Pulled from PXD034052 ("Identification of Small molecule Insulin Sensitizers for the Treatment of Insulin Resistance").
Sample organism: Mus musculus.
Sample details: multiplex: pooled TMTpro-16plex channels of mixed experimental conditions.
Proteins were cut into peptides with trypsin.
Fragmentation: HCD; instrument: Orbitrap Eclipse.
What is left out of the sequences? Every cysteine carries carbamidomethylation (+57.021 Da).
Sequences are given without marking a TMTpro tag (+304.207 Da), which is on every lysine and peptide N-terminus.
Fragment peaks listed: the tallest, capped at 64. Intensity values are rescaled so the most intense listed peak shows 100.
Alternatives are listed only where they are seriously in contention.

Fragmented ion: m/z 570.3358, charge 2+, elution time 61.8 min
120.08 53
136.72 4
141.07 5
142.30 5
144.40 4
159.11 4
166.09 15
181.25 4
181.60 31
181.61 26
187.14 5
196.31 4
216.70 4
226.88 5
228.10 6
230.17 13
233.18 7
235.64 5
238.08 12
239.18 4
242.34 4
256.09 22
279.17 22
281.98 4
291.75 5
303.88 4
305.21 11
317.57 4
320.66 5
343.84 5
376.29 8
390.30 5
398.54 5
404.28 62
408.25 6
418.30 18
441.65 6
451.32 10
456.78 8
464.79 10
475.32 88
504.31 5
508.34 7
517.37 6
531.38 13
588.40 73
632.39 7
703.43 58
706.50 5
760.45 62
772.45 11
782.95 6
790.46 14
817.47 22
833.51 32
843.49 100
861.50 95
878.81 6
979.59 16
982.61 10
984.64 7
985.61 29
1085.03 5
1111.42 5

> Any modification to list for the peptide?
None to report.

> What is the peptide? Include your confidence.
IIGDSAFL
P(correct): 0.99

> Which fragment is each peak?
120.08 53 imm(F)
136.72 4 ?
141.07 5 ?
142.30 5 ?
144.40 4 ?
159.11 4 ?
166.09 15 ?
181.25 4 ?
181.60 31 ?
181.61 26 ?
187.14 5 ?
196.31 4 ?
216.70 4 ?
226.88 5 ?
228.10 6 ?
230.17 13 ?
233.18 7 ?
235.64 5 ?
238.08 12 ?
239.18 4 ?
242.34 4 ?
256.09 22 ?
279.17 22 y2
281.98 4 ?
291.75 5 ?
303.88 4 ?
305.21 11 tag ion
317.57 4 ?
320.66 5 ?
343.84 5 ?
376.29 8 ?
390.30 5 a1
398.54 5 ?
404.28 62 ?
408.25 6 ?
418.30 18 b1
441.65 6 ?
451.32 10 ?
456.78 8 ?
464.79 10 ?
475.32 88 ?
504.31 5 ?
508.34 7 ?
517.37 6 ?
531.38 13 b2
588.40 73 b3
632.39 7 ?
703.43 58 b4
706.50 5 ?
760.45 62 ?
772.45 11 b5-H2O
782.95 6 ?
790.46 14 b5
817.47 22 ?
833.51 32 a6
843.49 100 b6-H2O
861.50 95 b6
878.81 6 ?
979.59 16 ?
982.61 10 ?
984.64 7 ?
985.61 29 ?
1085.03 5 ?
1111.42 5 ?